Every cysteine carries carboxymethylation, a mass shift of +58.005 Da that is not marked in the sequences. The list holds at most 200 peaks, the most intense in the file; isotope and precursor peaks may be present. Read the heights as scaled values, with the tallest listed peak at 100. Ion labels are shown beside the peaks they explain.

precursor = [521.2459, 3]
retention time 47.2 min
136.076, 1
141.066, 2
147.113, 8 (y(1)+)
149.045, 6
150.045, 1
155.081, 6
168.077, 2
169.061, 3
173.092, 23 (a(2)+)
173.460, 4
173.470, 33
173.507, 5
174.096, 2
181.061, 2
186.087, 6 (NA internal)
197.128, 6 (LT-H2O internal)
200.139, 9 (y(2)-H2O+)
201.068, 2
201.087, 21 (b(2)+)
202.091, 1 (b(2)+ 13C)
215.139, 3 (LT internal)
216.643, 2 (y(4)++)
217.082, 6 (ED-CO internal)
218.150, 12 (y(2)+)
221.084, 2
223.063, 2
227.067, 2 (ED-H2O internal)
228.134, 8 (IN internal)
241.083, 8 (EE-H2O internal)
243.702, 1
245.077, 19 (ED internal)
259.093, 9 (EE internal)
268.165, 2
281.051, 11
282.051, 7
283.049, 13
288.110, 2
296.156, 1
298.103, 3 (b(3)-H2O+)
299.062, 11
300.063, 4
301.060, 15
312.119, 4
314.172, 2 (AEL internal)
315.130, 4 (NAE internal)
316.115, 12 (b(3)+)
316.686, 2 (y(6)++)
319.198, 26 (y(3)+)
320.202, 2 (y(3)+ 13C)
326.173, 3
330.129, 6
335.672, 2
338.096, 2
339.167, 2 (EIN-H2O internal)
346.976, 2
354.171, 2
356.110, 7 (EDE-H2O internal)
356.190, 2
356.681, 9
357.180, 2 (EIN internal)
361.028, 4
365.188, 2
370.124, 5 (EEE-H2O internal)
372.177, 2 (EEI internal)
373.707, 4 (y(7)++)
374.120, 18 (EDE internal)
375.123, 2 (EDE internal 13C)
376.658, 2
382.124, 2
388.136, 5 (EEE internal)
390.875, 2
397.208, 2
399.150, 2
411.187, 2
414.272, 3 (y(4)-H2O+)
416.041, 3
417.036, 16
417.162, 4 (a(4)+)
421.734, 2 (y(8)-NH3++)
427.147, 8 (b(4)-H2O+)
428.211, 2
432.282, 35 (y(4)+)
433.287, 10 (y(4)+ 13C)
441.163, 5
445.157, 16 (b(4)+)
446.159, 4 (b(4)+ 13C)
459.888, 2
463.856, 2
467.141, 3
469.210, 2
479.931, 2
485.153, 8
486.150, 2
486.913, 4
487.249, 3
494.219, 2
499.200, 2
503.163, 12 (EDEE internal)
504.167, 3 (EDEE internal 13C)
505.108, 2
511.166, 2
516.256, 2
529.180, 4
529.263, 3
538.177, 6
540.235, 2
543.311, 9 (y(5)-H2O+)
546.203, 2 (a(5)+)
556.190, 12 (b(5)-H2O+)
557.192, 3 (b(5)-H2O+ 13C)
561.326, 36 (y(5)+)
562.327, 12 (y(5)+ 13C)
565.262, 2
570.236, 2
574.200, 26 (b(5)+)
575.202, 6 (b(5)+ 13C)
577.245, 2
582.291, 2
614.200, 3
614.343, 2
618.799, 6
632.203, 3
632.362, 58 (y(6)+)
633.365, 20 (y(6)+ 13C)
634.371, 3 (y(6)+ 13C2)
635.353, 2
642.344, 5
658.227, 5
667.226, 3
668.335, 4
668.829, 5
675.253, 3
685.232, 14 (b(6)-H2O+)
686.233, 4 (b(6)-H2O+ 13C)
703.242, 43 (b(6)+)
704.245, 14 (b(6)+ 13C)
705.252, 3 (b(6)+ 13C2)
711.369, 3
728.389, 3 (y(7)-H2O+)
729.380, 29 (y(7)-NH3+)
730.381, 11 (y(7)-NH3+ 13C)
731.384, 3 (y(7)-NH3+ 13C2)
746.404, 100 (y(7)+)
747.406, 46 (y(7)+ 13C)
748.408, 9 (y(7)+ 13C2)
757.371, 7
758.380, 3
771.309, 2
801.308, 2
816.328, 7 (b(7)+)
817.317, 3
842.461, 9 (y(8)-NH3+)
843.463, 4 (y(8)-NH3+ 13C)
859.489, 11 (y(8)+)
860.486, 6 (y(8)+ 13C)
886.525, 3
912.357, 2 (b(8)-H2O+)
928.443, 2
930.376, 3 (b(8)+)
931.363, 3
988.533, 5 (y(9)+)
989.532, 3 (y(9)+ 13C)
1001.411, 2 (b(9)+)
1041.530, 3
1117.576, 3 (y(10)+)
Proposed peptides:
#1 AEDEEEINAELTAK (confidence 0.99)
Mods: none
Formula: C64H104N16O29
Theoretical neutral mass: 1560.7155 Da
Share of listed intensity explained: 71%
Precursor neutral mass: 1560.716 Da
Order taken from the database: A1-E2

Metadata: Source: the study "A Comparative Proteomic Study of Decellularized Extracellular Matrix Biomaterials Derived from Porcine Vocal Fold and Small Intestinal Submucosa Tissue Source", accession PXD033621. The sample was sourced from Sus scrofa. Sample conditions: material: vocal fold; treatment: native (not decellularized). Protease for the digest: trypsin. Mass spectrometer: Orbitrap Fusion.